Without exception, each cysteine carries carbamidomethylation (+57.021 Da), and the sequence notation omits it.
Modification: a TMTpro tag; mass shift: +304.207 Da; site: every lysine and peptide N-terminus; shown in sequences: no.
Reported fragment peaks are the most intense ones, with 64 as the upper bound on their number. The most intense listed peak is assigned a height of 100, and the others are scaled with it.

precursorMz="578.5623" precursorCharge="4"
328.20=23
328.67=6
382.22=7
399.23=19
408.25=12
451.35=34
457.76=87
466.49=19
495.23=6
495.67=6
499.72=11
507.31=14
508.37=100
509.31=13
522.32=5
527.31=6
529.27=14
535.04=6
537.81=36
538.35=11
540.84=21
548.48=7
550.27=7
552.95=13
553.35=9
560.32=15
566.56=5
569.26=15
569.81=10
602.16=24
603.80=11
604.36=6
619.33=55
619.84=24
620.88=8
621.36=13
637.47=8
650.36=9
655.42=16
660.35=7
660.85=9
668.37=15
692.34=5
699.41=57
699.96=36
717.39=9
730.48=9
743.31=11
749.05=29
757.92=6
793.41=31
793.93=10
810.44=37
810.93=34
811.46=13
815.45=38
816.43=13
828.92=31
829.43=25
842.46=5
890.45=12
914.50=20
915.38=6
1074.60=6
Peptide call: DFTFVCPTEIAAFGK
How sure: very strong, 99%
Modified residues: only the fixed ones
Calculated mass: 2310.2215 Da
Precursor error: -0.6 ppm
Explained intensity: 53%
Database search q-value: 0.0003
Precursor neutral mass: 2310.220 Da
Fragment ions:
451.35 → y1
508.37 → y2
655.42 → y3
328.20 → y3^2
619.33 → y9^2
699.41 → y10^2
668.37 → b3
815.45 → b4
914.50 → b5
457.76 → b5^2
1074.60 → b6
537.81 → b6^2
757.92 → b10^2
793.41 → b11^2
828.92 → b12^2
650.36 → b3-18
692.34 → b9-18^2
749.05 → y11^2 or b10-18^2
509.31 → y2 M+1
816.43 → b4 M+1
915.38 → b5 M+1

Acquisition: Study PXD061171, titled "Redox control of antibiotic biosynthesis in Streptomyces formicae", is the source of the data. Taxon: Streptomyces formicae. The sample: material: whole-cell biomass; medium: SFM agar; time: 5 days growth. The proteins underwent trypsin digestion. MS2 spectra: CID, acquired on Orbitrap Eclipse. Fragments were measured at unit resolution, so match them within 0.5 m/z.